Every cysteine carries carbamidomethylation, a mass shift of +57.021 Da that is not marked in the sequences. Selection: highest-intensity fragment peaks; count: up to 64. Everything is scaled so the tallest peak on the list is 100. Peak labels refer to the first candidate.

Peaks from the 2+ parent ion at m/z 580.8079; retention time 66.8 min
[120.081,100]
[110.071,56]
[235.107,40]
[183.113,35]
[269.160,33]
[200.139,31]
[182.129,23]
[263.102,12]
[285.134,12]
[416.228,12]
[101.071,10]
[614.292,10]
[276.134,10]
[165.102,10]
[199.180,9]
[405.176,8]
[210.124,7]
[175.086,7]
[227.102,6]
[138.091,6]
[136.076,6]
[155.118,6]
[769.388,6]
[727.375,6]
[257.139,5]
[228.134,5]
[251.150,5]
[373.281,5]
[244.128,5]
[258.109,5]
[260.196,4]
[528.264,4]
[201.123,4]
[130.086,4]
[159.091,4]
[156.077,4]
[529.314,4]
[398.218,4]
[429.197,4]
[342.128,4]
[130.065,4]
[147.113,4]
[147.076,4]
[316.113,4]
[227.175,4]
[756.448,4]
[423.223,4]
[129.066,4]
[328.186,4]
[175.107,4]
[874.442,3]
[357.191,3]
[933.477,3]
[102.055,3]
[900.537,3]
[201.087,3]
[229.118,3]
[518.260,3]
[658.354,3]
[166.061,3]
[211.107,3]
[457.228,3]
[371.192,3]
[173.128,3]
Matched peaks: y(2) +HL at 269.160; y(3) +F at 416.228; y(4) +I at 529.314; y(5) +E at 658.354; y(7) +FQ at 933.477; b(2) +QV at 228.134; y(2)-H2O at 251.150; y(3)-H2O at 398.218; y(6)-NH3 at 769.388; b(2)-H2O at 210.124; b(2)-NH3 at 211.107; b(3)-H2O at 357.191; b(5)-H2O at 614.292; b(6)-H2O at 727.375; b(7)-H2O at 874.442; a(1) at 101.071; a(2) at 200.139; int. FH-CO at 257.139; int. QE at 258.109; int. FQ at 276.134; int. FH at 285.134; int. QEI at 371.192; int. FQE at 405.176; int. FQEI at 518.260; imm. E at 102.055; imm. H at 110.071; imm. F at 120.081
Interpretation: QVFQEIFHL (confidence 99%)
PTMs: none | Formula: C56H81N13O14 | Theoretical neutral mass: 1159.6026 Da | Intensity explained: 58% | Precursor neutral mass: 1159.601 Da | Termini: one end was not made by the enzyme | Order not shown by the fragments: Q1-V2, F3-Q4, H8-L9

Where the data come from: The sample was obtained from Synechococcus elongatus PCC 7942 = FACHB-805. Recorded for this sample: strain: PCC 7942; material: isolated thylakoid membranes; genotype: wild type; medium: BG11; treatment: growth light (40 µmol photons m-2 s-1); time: 14 days. Enzyme: trypsin. The instrument in this experiment was Q Exactive.